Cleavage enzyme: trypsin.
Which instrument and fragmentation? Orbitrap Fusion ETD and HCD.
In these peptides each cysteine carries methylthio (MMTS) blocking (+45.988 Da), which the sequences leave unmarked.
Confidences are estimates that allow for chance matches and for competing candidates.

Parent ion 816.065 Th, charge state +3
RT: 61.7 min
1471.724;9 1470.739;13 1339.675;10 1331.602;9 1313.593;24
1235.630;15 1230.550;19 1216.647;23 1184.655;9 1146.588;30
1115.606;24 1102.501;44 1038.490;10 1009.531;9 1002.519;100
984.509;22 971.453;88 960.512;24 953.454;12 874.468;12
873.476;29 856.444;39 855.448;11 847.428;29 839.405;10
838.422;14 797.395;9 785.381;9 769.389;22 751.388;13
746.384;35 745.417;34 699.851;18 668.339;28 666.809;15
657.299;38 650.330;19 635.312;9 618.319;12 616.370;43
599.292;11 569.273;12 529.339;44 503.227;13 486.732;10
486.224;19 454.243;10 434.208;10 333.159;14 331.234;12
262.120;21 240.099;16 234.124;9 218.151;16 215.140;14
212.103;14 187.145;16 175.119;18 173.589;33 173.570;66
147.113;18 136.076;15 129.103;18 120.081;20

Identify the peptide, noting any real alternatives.
* SGISHSVTSDMQTIEQESPTLAK	99%

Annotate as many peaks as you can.
147.113 y1, 218.151 y2, 331.234 y3, 529.339 y5, 616.370 y6, 745.417 y7, 873.476 y8, 1002.519 y9, 1115.606 y10, 1216.647 y11, 839.405 y15++, 569.273 b6, 668.339 b7, 769.389 b8, 971.453 b10, 486.224 b10++, 1102.501 b11, 1230.550 b12, 1331.602 b13, 129.103 y1-H2O, 855.448 y8-H2O, 856.444 y8-NH3, 984.509 y9-H2O, 650.330 b7-H2O, 751.388 b8-H2O, 838.422 b9-H2O, 953.454 b10-H2O, 1313.593 b13-H2O, 657.299 b13-H2O++, 187.145 internal TI-CO, 215.140 internal TI

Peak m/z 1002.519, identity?
It is y9 at m/z 1002.519: the last 9 residues (EQESPTLAK), charge 1+.

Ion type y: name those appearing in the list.
y1, y2, y3, y5, y6, y7, y8, y9, y10, y11 and y15.

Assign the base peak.
mz=1002.519; ion=y9; description=the last 9 residues (EQESPTLAK), charge 1+

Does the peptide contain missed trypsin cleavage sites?
Missed cleavages: none.